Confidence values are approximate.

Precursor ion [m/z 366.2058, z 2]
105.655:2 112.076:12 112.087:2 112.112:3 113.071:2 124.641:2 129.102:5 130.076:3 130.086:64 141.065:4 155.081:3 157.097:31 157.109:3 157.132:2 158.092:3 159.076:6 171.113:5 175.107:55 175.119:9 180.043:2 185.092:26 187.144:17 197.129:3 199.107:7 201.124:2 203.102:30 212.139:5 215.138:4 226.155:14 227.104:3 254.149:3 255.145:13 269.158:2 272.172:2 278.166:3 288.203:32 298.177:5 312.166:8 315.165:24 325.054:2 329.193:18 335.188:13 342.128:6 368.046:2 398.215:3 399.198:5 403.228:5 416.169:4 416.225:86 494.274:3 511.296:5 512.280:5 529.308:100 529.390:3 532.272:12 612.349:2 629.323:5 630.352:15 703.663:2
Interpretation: TTLSGPR [99%]
PTMs: none
Calculated monoisotopic mass: 730.3974 Da
Precursor error: -0.4 ppm
Backbone bonds with an ion: 6 of 6
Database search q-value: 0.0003
Order not shown by the fragments: none
Fragment ions: [(112.087, "imm(R-NH3)"), (155.081, "int GP"), (157.109, "y1-H2O"), (158.092, "y1-NH3"), (175.107, "a2"), (175.119, "y1"), (185.092, "b2-H2O"), (187.144, "int TL-CO"), (197.129, "int TL-H2O"), (201.124, "int LS"), (203.102, "b2"), (215.138, "int TL"), (255.145, "y2-NH3"), (272.172, "y2"), (298.177, "b3-H2O"), (312.166, "y3-NH3"), (329.193, "y3"), (398.215, "y4-H2O"), (399.198, "y4-NH3"), (416.225, "y4"), (511.296, "y5-H2O"), (512.280, "y5-NH3"), (529.308, "y5"), (612.349, "y6-H2O"), (630.352, "y6")]

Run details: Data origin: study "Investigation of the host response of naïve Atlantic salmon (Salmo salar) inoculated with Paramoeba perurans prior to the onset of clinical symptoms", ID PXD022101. Sample source (organism): Salmo salar. The enzyme used for digestion was trypsin. The instrument in this experiment was Q Exactive; ions were fragmented by HCD.